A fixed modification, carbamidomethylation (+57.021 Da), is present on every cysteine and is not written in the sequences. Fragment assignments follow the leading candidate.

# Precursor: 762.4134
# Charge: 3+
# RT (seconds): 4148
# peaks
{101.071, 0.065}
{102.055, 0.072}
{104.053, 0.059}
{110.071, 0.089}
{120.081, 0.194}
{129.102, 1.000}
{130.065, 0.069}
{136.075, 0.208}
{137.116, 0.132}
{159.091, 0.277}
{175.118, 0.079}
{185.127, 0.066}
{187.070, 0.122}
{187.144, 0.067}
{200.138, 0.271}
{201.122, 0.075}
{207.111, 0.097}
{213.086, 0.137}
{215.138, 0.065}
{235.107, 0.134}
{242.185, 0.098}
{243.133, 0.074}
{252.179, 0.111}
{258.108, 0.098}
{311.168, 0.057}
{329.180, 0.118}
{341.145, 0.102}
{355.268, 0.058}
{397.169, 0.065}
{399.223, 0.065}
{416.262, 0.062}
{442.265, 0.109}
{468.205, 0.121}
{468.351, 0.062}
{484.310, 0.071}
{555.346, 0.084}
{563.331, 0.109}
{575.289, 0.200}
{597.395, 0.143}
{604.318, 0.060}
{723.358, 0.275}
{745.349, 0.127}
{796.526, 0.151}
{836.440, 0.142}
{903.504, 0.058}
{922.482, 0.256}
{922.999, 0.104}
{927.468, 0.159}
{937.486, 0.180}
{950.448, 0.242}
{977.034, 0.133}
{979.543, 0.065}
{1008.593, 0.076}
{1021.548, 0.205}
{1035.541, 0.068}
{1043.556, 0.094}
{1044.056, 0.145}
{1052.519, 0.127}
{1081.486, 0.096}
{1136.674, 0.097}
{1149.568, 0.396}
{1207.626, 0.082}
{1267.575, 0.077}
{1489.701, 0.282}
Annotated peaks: 175.118 is y1+ | 416.262 is y3+ | 563.331 is y4+ | 723.358 is y5+ | 836.440 is y6+ | 937.486 is y7+ | 1052.519 is y8+ | 1149.568 is y9+ | 575.289 is y9++ | 1489.701 is y12+ | 745.349 is y12++ | 922.482 is y15++ | 1043.556 is y17++ | 200.138 is b2+ | 329.180 is b3+ | 442.265 is b4+ | 555.346 is b5+ | 796.526 is b7+ | 1008.593 is b9+ | 1136.674 is b10+ | 311.168 is b3-H2O+ | 341.145 is internal-PDQ | 355.268 is internal-IIK | 468.351 is internal-IIKI | 484.310 is internal-KEII | 101.071 is Imm-Q | 102.055 is Imm-E | 120.081 is Imm-F | 1044.056 is y17++ 13C
Best candidate: AKEIIKIPDQPDTLCFQIR
Chance of being right: 99%
Mods: only the fixed ones
Molecular formula: C102H169N27O30S
Error: -2.9 ppm
Species: Homo sapiens
Residues whose order the peaks leave open: A1-K2, K6-I7, P8-D9, Q17-I18

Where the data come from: The sample analysed here came from Homo sapiens. Recorded for this sample: extract: whole proteome; method: triplex SILAC (light/medium/heavy), basic reversed-phase fractionation, Q Exactive; silac mix: light lenalidomide 1 uM, medium lenalidomide 10 uM, heavy DMSO; fraction: 15. Peptides were produced with trypsin as the protease. Dissociation method: HCD.